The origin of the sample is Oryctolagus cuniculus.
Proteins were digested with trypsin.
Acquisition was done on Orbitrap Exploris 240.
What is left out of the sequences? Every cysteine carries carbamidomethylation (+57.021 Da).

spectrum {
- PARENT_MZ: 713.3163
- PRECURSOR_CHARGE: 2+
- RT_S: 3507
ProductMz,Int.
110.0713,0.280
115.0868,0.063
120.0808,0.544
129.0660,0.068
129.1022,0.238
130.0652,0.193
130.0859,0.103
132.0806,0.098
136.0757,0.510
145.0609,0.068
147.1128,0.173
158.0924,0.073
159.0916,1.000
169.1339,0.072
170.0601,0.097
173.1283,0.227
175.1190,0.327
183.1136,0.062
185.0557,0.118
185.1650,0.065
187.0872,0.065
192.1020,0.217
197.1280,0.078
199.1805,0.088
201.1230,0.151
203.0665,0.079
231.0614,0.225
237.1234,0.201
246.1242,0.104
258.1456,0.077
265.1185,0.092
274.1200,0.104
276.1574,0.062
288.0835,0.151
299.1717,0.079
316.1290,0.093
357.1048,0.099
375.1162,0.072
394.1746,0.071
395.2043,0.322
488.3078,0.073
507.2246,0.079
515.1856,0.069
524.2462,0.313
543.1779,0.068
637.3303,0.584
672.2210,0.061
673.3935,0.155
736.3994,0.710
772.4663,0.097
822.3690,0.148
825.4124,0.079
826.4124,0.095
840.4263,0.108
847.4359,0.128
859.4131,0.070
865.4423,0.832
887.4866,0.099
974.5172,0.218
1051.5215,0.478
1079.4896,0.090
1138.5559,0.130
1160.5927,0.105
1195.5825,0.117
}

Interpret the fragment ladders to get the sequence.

A neutral mass of 1424.618 Da follows from the precursor at m/z 713.3163 with charge 2+.

y series from the C-terminal end, starting value H2O + H+ (19.018):
y1 175.1190: +156.1012 = R
y3 395.2043: +220.0853 = a gap that fits G + Y (order open)
y4 524.2462: +129.0419 = E
y5 637.3303: +113.0841 = L/I
y6 736.3994: +99.0691 = V
y7 865.4423: +129.0429 = E
y8 1051.5215: +186.0792 = W
y9 1138.5559: +87.0344 = S
y10 1195.5825: +57.0266 = G
The last y ion falls 230.04 short of MH+, which corresponds to perhaps D + D

b ions in order from the N-terminus, measured from a proton (1.007):
b2 231.0614: +230.0541 = perhaps D + D
b3 288.0835: +57.0221 = G
b4 375.1162: +87.0327 = S

Combined: [230.0541 Da]GSWEVLE[220.0853 Da]R. These steps give only the mass of each gap. Leu and Ile weigh the same, so both are written L.

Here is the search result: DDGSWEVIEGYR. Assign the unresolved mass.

DD weighs 230.054, for the gap of 230.0541.
GY weighs 220.085, for the gap of 220.0853.
Calculated mass 1424.621 Da; observed 1424.618 Da.

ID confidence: secure
Annotation: {"y1": 175.1190, "y3": 395.2043, "y4": 524.2462, "y5": 637.3303, "y6": 736.3994, "y7": 865.4423, "y8": 1051.5215, "y9": 1138.5559, "y10": 1195.5825, "b2": 231.0614, "b3": 288.0835, "b4": 375.1162, "y1-NH3": 158.0924, "y4-NH3": 507.2246, "y7-H2O": 847.4359, "b4-H2O": 357.1048, "b6-H2O": 672.2210, "a2": 203.0665, "GS internal": 145.0609, "SW-CO internal": 246.1242, "SW internal": 274.1200, "WE internal": 316.1290, "immonium Y": 136.0757, "immonium W": 159.0916}